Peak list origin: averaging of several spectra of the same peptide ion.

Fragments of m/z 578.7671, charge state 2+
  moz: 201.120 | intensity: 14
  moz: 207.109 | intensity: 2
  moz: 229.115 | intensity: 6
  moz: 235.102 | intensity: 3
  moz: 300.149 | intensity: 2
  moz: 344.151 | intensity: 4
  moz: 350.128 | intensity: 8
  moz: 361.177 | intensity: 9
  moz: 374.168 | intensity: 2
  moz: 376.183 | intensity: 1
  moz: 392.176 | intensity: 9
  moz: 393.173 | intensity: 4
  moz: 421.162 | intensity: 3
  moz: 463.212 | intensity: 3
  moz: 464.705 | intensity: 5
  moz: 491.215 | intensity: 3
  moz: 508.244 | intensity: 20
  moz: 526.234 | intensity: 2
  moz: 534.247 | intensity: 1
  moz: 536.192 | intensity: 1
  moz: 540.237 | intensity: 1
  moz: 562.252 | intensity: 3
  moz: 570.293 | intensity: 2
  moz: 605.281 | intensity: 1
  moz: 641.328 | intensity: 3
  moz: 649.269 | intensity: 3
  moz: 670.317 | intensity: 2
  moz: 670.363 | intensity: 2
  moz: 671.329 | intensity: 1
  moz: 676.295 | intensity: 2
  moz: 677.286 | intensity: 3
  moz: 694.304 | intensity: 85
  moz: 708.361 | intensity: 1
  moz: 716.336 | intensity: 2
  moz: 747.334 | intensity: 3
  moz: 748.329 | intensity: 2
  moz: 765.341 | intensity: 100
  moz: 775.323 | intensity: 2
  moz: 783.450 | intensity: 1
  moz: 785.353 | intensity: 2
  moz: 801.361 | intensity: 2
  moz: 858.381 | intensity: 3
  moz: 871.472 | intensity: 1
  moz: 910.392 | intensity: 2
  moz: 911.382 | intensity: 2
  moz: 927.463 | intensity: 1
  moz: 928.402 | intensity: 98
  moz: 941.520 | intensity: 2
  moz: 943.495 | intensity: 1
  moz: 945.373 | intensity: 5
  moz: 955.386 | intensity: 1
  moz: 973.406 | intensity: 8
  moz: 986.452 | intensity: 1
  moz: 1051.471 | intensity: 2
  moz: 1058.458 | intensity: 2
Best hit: DIYADAFGER
Certainty: very high
Could also be: nothing close
PTMs: none
Chemical formula: C51H73N13O18
Theoretical neutral mass: 1155.5197 Da
Backbone bonds with an ion: 5 of 9
Stretches of unproven order: D1-I2, D5-A6, G8-R10
Marked peaks: 201.120 -> a2, 207.109 -> internal YA-CO, 229.115 -> b2, 235.102 -> internal YA, 344.151 -> y3-NH3, 350.128 -> internal YAD, 361.177 -> y3, 374.168 -> b3-H2O, 392.176 -> b3, 393.173 -> b3 13C, 421.162 -> internal YADA, 463.212 -> b4, 464.705 -> y8^2+, 491.215 -> y4-NH3, 508.244 -> y4, 562.252 -> y5-NH3, 649.269 -> b6, 676.295 -> y6-H2O, 694.304 -> y6, 747.334 -> y7-H2O, 748.329 -> y7-H2O 13C, 765.341 -> y7, 910.392 -> y8-H2O, 911.382 -> y8-NH3, 928.402 -> y8

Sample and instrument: Organism: Zea mays. Acquired with CID fragmentation.